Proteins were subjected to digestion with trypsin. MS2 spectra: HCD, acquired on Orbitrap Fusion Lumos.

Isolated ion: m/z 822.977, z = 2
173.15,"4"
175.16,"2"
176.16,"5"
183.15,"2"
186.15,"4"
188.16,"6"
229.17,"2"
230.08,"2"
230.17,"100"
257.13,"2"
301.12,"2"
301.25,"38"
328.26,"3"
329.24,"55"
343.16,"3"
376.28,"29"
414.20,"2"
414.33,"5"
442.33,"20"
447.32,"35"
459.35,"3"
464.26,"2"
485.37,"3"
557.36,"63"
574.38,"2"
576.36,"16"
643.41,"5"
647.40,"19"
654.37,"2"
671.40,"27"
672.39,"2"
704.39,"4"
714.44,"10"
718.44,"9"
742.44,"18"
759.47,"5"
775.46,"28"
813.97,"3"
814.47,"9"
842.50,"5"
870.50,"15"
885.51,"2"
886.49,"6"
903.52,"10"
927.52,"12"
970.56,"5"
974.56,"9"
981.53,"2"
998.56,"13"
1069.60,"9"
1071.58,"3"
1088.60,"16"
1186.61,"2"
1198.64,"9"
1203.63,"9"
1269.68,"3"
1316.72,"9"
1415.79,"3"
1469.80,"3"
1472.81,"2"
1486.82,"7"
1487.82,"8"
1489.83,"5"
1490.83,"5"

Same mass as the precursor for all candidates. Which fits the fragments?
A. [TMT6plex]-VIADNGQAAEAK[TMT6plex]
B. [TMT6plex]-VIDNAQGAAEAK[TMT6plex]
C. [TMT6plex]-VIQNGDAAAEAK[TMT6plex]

Answer: B

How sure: 99%
Assignments: 376.28 is y1+; 447.32 is y2+; 576.36 is y3+; 647.40 is y4+; 718.44 is y5+; 775.46 is y6+; 903.52 is y7+; 974.56 is y8+; 1088.60 is y9+; 1203.63 is y10+; 1316.72 is y11+; 329.24 is b1+; 442.33 is b2+; 557.36 is b3+; 671.40 is b4+; 742.44 is b5+; 870.50 is b6+; 927.52 is b7+; 998.56 is b8+; 1069.60 is b9+; 1198.64 is b10+; 1269.68 is b11+; 885.51 is y7-H2O+; 886.49 is y7-NH3+; 1071.58 is y9-NH3+; 1186.61 is y10-NH3+; 654.37 is b4-NH3+; 981.53 is b8-NH3+; 301.25 is a1+; 414.33 is a2+; 643.41 is a4+; 714.44 is a5+; 842.50 is a6+; 970.56 is a8+; 813.97 is p-H2O++; 814.47 is p-NH3++; 230.08 is internal-DN; 257.13 is internal-AQG; 301.12 is internal-DNA; 343.16 is internal-IDN; 414.20 is internal-IDNA; 230.17 is whole tag